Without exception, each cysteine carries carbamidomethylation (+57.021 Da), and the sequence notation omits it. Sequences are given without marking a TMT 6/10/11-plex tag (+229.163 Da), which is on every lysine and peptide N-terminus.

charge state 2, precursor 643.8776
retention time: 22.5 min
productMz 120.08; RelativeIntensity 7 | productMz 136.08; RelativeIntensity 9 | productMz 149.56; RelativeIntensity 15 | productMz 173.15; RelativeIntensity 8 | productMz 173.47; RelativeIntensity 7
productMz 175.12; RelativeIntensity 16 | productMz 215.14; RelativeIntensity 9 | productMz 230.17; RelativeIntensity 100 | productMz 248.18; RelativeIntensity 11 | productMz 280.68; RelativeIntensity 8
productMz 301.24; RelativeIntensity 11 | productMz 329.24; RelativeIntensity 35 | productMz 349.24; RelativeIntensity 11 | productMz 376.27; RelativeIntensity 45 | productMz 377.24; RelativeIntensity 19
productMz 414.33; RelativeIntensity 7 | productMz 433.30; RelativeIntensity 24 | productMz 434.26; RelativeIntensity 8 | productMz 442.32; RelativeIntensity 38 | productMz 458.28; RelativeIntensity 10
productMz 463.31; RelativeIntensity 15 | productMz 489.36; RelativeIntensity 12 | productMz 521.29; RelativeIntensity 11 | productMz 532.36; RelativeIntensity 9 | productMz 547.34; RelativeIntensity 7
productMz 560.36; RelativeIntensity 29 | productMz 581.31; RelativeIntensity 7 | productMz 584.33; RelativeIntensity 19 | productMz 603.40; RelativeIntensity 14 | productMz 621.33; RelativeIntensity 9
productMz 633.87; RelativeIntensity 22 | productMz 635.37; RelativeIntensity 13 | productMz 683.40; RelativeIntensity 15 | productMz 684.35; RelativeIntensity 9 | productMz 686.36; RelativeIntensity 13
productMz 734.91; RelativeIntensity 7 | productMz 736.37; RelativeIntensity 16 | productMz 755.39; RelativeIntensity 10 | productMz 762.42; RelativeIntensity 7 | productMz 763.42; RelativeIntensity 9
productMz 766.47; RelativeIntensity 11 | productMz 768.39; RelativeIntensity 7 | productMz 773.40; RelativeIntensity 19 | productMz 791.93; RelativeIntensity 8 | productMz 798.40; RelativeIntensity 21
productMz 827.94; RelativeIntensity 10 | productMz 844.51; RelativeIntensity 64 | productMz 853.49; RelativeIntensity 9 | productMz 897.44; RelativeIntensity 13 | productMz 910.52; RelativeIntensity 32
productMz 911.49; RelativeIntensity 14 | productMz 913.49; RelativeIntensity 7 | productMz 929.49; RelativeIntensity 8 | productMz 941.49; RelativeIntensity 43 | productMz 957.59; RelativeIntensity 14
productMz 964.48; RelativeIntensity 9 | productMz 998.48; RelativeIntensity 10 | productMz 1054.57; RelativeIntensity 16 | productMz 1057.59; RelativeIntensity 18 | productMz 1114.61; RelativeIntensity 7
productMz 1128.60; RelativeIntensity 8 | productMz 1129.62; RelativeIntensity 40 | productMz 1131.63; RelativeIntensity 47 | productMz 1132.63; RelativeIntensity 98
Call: FGSYNLK
Estimated confidence: firm, 99%
PTMs: only the fixed ones
Monoisotopic mass: 1285.7436 Da
Precursor error: -2.3 ppm
Bond coverage: 6 of 6
Protein: Vesicular-fusion protein SEC18 (CTHT_0006660, G0RYH0)
Species: Chaetomium thermophilum
Matched peaks: 230.17 intact tag, 376.27 y1, 910.52 y6, 798.40 b5, 377.24 b1, 603.40 y3, 635.37 p-17^2, 489.36 y2, 766.47 y4, 521.29 b3, 349.24 a1, 684.35 b4, 136.08 Y immonium, 853.49 y5, 434.26 b2, 120.08 F immonium

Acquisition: The biological material was derived from Thermochaetoides thermophila. Sample details: strain: CGMCC 3.17990; material: mycelium; medium: CCM medium; time: 3 days growth; temperature: 30, 50 and 55 °C mixed in one TMT set; fraction: 8. Enzyme: trypsin. MS instrument: Q Exactive Plus | fragmentation: HCD.